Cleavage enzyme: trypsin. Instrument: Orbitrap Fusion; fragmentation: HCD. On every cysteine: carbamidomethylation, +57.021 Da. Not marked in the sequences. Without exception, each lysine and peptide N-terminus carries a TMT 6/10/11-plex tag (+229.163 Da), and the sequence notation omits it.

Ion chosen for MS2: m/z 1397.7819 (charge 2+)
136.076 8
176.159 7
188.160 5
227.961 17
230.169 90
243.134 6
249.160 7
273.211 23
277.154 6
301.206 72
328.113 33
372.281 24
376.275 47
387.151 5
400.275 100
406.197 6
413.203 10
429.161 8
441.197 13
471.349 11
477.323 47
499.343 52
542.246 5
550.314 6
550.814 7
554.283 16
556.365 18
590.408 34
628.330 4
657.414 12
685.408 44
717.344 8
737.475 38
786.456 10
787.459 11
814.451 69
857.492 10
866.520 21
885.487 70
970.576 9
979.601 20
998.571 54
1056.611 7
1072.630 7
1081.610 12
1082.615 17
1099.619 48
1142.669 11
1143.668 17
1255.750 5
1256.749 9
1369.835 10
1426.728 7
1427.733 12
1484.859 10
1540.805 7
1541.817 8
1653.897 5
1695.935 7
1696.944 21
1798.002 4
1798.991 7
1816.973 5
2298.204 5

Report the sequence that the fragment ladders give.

With a charge of 2+, the precursor at m/z 1397.7819 amounts to 2793.549 Da as a neutral molecule.

From a start of water plus a proton (19.018), the y ions read from the C-terminal end:
y1 376.275: +357.257 = K(+229.16)
y2 477.323: +101.048 = T
y3 590.408: +113.085 = L/I
y4 737.475: +147.067 = F
y5 866.520: +129.045 = E
y6 979.601: +113.081 = L/I
y7 1142.669: +163.068 = Y
y8 1255.750: +113.081 = L/I
y? 1695.935: +440.185 = a gap, left open
MH+ minus the last y ion: 1098.62 = a gap, left open

Beginning at a proton (1.007), read the b ions from the N-terminus:
b1 301.206: +300.199 = A with the terminal +229.16
b2 400.275: +99.069 = V
b3 499.343: +99.068 = V
b4 556.365: +57.022 = G
b5 685.408: +129.043 = E
b6 814.451: +129.043 = E
b7 885.487: +71.036 = A
b8 998.571: +113.084 = L/I
b9 1099.619: +101.048 = T
b? 1426.728: +327.109 = a gap, left open

b 1426.728 plus y 1255.750 differs from the neutral mass plus two protons by 113.09 = L/I

Result: AVVGEEALT[327.109 Da]LLYLEFLTK, incomplete where a mass is shown. Each L may be isoleucine.

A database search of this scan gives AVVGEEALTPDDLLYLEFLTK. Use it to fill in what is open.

327.109: PDD, 327.107 by calculation
Total: 2793.546 Da calculated, 2793.549 Da from the precursor.

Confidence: near certain, 99%
Interpreted peaks: b2 400.275; intact tag 230.169; b1 301.206; b7 885.487; b6 814.451; b8 998.571; b3 499.343; b9 1099.619; y1 376.275; y2 477.323; b5 685.408; y4 737.475; y3 590.408; int(PDD) 328.113; a2 372.281; a1 273.211; y5 866.520; y6 979.601; b4 556.365; int(PDDLL) 554.283; int(PDDL) 441.197; a5 657.414; b9-H2O 1081.610; y7 1142.669; a3 471.349; a6 786.456; a7 857.492; a8 970.576; int(TPDD) 429.161; int(PDDLLY) 717.344; Y immonium 136.076; int(LY-CO) 249.160; b12 1426.728; y12 1695.935; int(LY) 277.154; int(YLE) 406.197; int(LE) 243.134; y8 1255.750; int(GEEA) 387.151